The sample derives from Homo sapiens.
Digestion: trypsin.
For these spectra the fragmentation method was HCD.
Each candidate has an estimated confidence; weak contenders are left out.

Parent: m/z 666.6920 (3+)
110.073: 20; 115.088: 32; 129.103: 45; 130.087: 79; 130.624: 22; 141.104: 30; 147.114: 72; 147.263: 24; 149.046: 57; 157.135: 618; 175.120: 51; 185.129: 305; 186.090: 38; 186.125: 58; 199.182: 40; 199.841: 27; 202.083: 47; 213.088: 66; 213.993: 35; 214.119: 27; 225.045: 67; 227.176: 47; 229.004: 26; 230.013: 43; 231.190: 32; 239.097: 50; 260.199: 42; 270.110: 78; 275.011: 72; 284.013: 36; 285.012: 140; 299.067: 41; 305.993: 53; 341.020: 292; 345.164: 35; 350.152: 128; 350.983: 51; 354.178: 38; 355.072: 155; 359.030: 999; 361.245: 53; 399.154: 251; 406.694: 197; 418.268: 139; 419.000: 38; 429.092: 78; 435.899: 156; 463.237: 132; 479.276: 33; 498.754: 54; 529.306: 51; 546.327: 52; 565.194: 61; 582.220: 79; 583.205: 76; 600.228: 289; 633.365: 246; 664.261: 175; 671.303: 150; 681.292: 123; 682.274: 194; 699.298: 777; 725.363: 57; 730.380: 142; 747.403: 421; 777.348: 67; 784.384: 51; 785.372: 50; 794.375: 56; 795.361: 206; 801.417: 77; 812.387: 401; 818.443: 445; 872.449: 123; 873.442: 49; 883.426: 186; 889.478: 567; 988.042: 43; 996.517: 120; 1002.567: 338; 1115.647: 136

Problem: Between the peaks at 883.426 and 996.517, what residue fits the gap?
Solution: Spacing 113.091 -> leucine or isoleucine (L/I), residue mass 113.084.

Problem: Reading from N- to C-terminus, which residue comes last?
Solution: Lysine (K).

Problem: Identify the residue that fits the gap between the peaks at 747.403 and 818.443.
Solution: The gap equals 71.040 and corresponds to alanine (A), which has a residue mass of 71.037.

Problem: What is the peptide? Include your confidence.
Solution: ALPDGESNVLIAANSQGTIK
Confidence in the match: high

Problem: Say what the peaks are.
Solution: 129.103 -> y1-H2O, 130.087 -> y1-NH3, 147.114 -> y1, 157.135 -> a2, 185.129 -> b2, 260.199 -> y2, 270.110 -> int. PDG, 361.245 -> y3, 399.154 -> int. PDGE, 418.268 -> y4, 529.306 -> y5-NH3, 546.327 -> y5, 600.228 -> int. PDGESN, 633.365 -> y6, 730.380 -> y7-NH3, 747.403 -> y7, 801.417 -> y16^2, 818.443 -> y8, 872.449 -> y9-NH3, 883.426 -> b9, 889.478 -> y9, 996.517 -> b10, 1002.567 -> y10, 1115.647 -> y11